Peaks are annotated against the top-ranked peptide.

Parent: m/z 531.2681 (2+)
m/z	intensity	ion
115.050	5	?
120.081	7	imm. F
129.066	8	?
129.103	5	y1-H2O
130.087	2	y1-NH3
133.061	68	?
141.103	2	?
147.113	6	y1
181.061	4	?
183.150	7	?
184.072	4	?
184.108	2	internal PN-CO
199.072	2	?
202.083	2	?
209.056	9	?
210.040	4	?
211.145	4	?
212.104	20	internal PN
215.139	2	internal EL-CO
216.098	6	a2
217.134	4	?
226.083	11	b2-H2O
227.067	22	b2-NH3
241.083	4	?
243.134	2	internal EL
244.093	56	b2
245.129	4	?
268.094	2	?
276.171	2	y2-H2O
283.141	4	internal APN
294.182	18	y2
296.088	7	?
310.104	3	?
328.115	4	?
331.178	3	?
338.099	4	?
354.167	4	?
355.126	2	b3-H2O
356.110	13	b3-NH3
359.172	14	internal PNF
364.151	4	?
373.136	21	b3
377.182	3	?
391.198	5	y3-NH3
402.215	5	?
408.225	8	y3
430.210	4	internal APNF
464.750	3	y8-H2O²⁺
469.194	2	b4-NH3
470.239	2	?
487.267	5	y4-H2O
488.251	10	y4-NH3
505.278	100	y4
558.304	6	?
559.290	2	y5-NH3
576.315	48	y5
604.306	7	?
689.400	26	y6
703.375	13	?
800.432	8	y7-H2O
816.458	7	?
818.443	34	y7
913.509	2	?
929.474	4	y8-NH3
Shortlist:
#1 DQELAPNFK	secure
Precursor mass error: +2.6 ppm | Share of listed intensity explained: 70% | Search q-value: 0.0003 | Measured neutral mass: 1060.522 Da | Order not fixed by the main ion series: D1-Q2

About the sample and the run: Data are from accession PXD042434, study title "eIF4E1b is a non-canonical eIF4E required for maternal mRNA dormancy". The specimen is from Danio rerio. The digest was prepared with trypsin. Frag. method: HCD.